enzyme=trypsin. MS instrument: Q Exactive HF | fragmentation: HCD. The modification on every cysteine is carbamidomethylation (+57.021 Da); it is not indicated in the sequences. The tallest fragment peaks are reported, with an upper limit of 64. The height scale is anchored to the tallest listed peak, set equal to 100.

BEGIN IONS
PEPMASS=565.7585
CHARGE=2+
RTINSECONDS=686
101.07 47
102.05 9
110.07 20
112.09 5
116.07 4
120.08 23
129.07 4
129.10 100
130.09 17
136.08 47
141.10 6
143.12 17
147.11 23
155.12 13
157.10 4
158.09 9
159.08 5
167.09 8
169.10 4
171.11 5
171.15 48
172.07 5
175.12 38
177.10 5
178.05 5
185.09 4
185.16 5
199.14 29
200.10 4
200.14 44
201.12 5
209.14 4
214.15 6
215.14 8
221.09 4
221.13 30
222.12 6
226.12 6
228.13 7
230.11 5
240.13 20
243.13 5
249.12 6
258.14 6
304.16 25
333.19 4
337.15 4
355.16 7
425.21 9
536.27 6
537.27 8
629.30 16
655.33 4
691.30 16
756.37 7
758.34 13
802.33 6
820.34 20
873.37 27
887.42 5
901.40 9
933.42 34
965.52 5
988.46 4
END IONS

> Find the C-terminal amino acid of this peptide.
Arginine (R)

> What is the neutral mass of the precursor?
That works out to 1129.502 Da: (m/z − 1.00728) × 2.

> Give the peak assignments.
102.05 -> a(1) | 112.09 -> immonium R-NH3 | 120.08 -> immonium F | 136.08 -> immonium Y | 158.09 -> y(1)-NH3 | 175.12 -> y(1) | 240.13 -> b(2)-H2O | 258.14 -> b(2) | 355.16 -> b(3)-H2O | 425.21 -> y(3) | 629.30 -> y(5) | 758.34 -> y(6) | 873.37 -> y(7)

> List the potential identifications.
EKDEGFSYR, probability 99%

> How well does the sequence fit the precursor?
That is an error of -1.4 ppm, since the calculated m/z is 565.7593.